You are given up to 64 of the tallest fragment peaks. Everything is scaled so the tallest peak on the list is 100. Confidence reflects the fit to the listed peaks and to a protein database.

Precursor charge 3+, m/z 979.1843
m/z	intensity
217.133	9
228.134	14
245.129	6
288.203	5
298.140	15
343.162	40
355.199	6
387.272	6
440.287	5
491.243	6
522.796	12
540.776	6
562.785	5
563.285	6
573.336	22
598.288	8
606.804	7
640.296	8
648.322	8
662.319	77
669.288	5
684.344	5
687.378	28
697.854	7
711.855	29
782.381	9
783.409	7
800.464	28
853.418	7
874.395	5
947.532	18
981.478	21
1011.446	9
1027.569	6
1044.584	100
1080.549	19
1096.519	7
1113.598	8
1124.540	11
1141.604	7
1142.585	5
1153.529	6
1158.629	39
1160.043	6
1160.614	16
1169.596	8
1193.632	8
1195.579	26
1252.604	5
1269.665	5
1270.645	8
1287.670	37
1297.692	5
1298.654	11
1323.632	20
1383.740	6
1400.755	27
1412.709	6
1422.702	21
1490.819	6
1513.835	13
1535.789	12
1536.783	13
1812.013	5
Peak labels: y2 +IR (288.20), y3 +V (387.27), y5 +GE (573.34), y6 +N (687.38), y7 +L (800.46), y8 +F (947.53), y9 +P (1044.58), y9²⁺ (522.80), y10 +N (1158.63), y11 +E (1287.67), y12 +I (1400.76), y13 +I (1513.84), y16 +AQV (1812.01), b2 +[+57.0215]-LG (228.13), b3 +D (343.16), b6 +PAE (640.30), b8 +YA (874.40), b9 +H (1011.45), b10 +L (1124.54), b11 +A (1195.58), b11²⁺ (598.29), b12 +Q (1323.63), b12²⁺ (662.32), b13 +V (1422.70), b13²⁺ (711.86), b14 +I (1535.79), y10-NH3 (1141.60), y11-H2O (1269.67), y11-NH3 (1270.65), y12-NH3 (1383.74), internal PF-CO (217.13), internal PF (245.13), internal PAE (298.14), b14 13C (1536.78)
ID: [+57.0215]-LGDPAEYAHLAQVIIENPFLNGEVIR (70%) or something unlisted (30%)
Precursor neutral mass: 2934.531 Da

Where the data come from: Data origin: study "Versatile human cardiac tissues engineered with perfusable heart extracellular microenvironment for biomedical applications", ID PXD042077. This one is from Sus scrofa domesticus. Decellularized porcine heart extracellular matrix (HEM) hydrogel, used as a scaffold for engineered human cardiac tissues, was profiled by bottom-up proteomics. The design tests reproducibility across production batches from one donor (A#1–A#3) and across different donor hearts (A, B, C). Sample details: material: decellularized heart extracellular matrix hydrogel. Protease used: trypsin. Run on Q Exactive HF, fragmented with HCD.